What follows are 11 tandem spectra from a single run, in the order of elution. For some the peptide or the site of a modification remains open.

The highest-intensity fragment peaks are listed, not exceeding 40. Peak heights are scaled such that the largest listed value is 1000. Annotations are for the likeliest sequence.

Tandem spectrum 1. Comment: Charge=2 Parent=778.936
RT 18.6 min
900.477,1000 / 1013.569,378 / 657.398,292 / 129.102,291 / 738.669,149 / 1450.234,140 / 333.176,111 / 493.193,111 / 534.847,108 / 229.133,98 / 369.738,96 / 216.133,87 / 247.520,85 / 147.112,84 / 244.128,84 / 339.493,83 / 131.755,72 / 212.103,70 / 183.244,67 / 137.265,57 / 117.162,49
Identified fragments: 129.102 (y1-H2O); 147.112 (y1); 216.133 (internal SK); 333.176 (y3); 657.398 (b6); 900.477 (y8); 1013.569 (y9)
Proposed peptide: ITNSKLPTQIQGEK 90%

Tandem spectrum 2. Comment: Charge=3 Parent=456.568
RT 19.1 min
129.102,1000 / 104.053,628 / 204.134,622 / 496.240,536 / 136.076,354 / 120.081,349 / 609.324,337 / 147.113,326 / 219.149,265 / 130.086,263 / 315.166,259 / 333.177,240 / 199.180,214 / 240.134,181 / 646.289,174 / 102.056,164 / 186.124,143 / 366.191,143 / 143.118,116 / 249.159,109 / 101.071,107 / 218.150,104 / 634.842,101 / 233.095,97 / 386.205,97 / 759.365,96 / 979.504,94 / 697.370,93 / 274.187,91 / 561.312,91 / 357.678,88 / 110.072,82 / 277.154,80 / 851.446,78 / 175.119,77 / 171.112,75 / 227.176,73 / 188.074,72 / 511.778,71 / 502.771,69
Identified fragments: 101.071 (immonium Q); 102.056 (immonium E); 104.053 (immonium M); 129.102 (y1-H2O); 130.086 (y1-NH3); 136.076 (immonium Y); 147.113 (y1); 186.124 (y2-H2O); 199.180 (internal LL-CO); 204.134 (y2); 227.176 (internal LL); 233.095 (a2); 249.159 (internal LY-CO); 277.154 (internal LY); 315.166 (y3-H2O); 333.177 (y3); 386.205 (internal EKQ); 496.240 (y4); 609.324 (y5); 646.289 (b5); 759.365 (b6); 851.446 (y7); 979.504 (y8)
Proposed peptide: MEKQELLYEGK 99%

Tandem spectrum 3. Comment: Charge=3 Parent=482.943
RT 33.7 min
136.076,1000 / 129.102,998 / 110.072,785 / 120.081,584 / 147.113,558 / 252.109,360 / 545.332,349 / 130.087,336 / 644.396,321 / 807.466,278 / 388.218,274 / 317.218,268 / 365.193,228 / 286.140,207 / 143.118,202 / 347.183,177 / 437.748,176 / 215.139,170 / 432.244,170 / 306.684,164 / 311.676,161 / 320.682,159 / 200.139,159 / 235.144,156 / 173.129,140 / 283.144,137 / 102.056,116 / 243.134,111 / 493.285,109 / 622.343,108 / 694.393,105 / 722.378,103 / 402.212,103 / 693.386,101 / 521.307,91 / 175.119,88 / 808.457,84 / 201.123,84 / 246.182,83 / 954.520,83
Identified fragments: 110.072 (immonium H); 120.081 (immonium F); 129.102 (y1-H2O); 130.087 (y1-NH3); 136.076 (immonium Y); 147.113 (y1); 252.109 (b2); 286.140 (internal IDG); 311.676 (b5-H2O^2+); 317.218 (y3); 320.682 (b5^2+); 347.183 (b3-H2O); 365.193 (b3); 402.212 (b6^2+); 432.244 (y4); 493.285 (b4); 545.332 (y5); 622.343 (b5-H2O); 644.396 (y6); 807.466 (y7); 954.520 (y8)
Proposed peptide: HNIKFYVIDGIK 99%

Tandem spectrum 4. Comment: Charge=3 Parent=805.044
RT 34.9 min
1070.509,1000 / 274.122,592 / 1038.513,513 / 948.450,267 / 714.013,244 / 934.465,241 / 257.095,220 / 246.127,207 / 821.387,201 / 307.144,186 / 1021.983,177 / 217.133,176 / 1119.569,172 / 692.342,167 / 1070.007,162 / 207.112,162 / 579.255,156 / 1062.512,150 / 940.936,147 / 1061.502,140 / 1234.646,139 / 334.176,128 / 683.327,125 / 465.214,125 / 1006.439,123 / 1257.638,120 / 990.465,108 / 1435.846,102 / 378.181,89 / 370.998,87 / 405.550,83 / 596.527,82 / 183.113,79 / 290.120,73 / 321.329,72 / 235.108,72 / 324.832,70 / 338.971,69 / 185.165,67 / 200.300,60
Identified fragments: 246.127 (a2); 274.122 (b2); 290.120 (y2-NH3); 307.144 (y2); 378.181 (y3); 465.214 (y4); 579.255 (y5); 692.342 (y6); 714.013 (y19^3+); 821.387 (y7); 934.465 (y8); 948.450 (y17^2+); 1021.983 (y18^2+); 1038.513 (y19-CH4SO^2+); 1061.502 (y19-H2O^2+); 1070.509 (y19^2+); 1119.569 (y10)
Proposed peptide: IC[+57.0215]PFGAM[+15.9949]EEKDGKLEINSAC[+57.0215]K 99%

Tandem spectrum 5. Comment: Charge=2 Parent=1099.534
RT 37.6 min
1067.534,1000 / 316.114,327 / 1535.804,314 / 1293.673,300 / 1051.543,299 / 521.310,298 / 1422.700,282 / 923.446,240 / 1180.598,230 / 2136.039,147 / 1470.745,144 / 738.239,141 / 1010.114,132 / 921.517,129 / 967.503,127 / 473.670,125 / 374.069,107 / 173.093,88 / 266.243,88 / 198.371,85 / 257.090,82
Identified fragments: 173.093 (a2); 316.114 (b3); 521.310 (y5); 923.446 (y9); 1051.543 (y10); 1067.534 (parent-CH4SO^2+); 1180.598 (y11); 1293.673 (y12); 1422.700 (y13); 1535.804 (y14)
Proposed peptide: AEDLSM[+15.9949]LELEKTGEDGAFVK 90%

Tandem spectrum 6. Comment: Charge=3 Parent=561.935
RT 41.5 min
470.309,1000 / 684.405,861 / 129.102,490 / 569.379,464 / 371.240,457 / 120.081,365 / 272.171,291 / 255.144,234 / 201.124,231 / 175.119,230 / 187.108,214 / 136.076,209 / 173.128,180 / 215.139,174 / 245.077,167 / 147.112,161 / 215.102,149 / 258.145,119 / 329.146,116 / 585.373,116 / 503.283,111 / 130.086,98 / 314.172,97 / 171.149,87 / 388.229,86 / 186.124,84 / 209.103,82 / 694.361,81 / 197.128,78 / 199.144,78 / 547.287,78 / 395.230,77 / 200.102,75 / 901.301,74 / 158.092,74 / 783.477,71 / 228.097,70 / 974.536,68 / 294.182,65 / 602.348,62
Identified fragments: 136.076 (immonium Y); 158.092 (y1-NH3); 171.149 (internal VV-CO); 175.119 (y1); 186.124 (y3^2+); 187.108 (internal VD-CO); 197.128 (internal VP); 199.144 (internal VV); 215.102 (internal VD); 228.097 (b3-H2O); 245.077 (internal DE); 255.144 (y2-NH3); 272.171 (y2); 314.172 (internal VDV); 329.146 (b4-H2O); 371.240 (y3); 470.309 (y4); 569.379 (y5); 684.405 (y6); 783.477 (y7)
Proposed peptide: GSTTYM[+15.9949]DEVDVVVPR 99%

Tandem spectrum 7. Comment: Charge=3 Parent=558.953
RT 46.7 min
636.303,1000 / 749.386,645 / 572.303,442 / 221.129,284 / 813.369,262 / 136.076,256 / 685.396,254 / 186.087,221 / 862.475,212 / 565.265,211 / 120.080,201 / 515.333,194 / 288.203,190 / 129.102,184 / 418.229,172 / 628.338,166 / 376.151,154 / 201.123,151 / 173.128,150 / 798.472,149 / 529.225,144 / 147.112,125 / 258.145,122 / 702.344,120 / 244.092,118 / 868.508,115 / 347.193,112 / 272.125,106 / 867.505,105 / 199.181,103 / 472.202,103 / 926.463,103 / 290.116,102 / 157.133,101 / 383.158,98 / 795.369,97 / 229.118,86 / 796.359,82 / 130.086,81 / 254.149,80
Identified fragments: 129.102 (y1-H2O); 130.086 (y1-NH3); 147.112 (y1); 186.087 (internal GQ); 201.123 (a2); 229.118 (b2); 244.092 (internal DQ); 258.145 (y2-H2O); 272.125 (internal DGV); 290.116 (internal AM[+15.9949]A); 347.193 (y3); 418.229 (y4); 472.202 (b4); 529.225 (b5); 565.265 (y5); 572.303 (y6-CH4SO); 636.303 (y6); 749.386 (y7); 795.369 (b8-H2O); 798.472 (y8-CH4SO); 813.369 (b8); 862.475 (y8); 926.463 (b9)
Proposed peptide: LDQDGVGQLIAM[+15.9949]AAEK 99%

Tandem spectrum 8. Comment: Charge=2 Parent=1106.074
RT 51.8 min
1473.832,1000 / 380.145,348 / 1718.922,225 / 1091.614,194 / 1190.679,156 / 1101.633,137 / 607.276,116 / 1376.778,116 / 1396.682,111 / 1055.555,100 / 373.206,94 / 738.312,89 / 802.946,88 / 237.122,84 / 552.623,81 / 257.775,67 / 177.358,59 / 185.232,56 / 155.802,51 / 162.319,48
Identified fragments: 237.122 (a2); 373.206 (y3); 380.145 (b3); 607.276 (b5); 738.312 (b6); 802.946 (y15^2+); 1055.555 (y19^2+); 1091.614 (y10); 1190.679 (y11); 1376.778 (y13); 1473.832 (y14); 1718.922 (y16)
Proposed peptide: TYDINMPSVVGVYLTGKPEK 90%

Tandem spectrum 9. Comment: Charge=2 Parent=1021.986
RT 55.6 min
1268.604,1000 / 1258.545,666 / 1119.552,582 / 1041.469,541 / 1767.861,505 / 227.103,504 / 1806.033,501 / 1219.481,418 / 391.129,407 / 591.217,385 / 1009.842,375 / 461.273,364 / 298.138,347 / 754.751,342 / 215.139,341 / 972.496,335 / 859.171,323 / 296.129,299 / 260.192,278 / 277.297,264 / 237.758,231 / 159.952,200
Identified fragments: 391.129 (b4); 1268.604 (y10); 1767.861 (y15)
Proposed peptide: M[+15.9949]GADIATVPYNVIEQM[+15.9949]MK 35%; alternatively M[+15.9949]GADIATVPYNVIEQMM[+15.9949]K 25%; alternatively something unlisted 40%
The fragments leave the site open.

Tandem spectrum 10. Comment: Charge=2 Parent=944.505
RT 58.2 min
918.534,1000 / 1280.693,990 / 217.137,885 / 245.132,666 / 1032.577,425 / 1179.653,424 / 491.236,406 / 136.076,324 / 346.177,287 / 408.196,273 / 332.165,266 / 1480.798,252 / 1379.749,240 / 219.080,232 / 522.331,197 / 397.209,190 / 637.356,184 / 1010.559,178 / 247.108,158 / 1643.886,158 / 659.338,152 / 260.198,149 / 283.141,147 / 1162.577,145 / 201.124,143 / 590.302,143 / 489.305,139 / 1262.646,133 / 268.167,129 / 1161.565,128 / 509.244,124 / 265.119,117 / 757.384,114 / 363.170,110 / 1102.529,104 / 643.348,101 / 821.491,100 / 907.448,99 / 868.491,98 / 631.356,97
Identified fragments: 136.076 (immonium Y); 201.124 (internal TV); 217.137 (a2); 245.132 (b2); 247.108 (internal YT-H2O); 260.198 (y2); 265.119 (internal YT); 283.141 (internal NPA); 363.170 (internal TFN); 397.209 (internal PAID); 408.196 (b3); 491.236 (b4-H2O); 509.244 (b4); 522.331 (y4); 590.302 (b5-H2O); 637.356 (y5); 659.338 (internal PAIDYV); 821.491 (y7); 918.534 (y8); 1032.577 (y9); 1179.653 (y10); 1280.693 (y11); 1379.749 (y12); 1480.798 (y13); 1643.886 (y14)
Proposed peptide: MIYTVTFNPAIDYVIK 99%

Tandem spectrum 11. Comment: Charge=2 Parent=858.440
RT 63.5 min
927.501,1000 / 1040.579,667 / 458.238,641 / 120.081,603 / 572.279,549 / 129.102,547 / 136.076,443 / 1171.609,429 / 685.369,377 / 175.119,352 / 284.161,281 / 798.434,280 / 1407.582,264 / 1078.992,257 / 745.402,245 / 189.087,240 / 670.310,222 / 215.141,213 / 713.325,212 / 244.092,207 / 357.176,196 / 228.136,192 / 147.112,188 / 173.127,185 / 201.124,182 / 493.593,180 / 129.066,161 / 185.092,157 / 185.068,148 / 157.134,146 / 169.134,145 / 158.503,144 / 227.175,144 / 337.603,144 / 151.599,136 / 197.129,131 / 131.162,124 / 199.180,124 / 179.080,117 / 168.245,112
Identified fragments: 173.127 (internal SL-CO); 175.119 (y1); 189.087 (b2); 199.180 (internal LL-CO); 201.124 (internal SL); 227.175 (internal LL); 228.136 (internal LN); 244.092 (internal DQ); 284.161 (b3-H2O); 357.176 (internal LDQ); 458.238 (y4); 572.279 (y5); 685.369 (y6); 798.434 (y7); 927.501 (y8); 1040.579 (y9); 1171.609 (y10)
Proposed peptide: TSLDQMIELLNPEGR 99%

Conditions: Species listed for the study: Anaerostipes caccae and Pseudoramibacter alactolyticus. Mid-exponential cell pellets lysed by bead beating in deoxycholate/B-PER, TCA precipitation, reduction/alkylation, trypsin digestion, C18 tip cleanup; label-free nanoLC-MS/MS on Q Exactive, C18, positive mode, Top10 DDA. Cleaved with trypsin. Mass spectrometer Q Exactive, fragmentation HCD.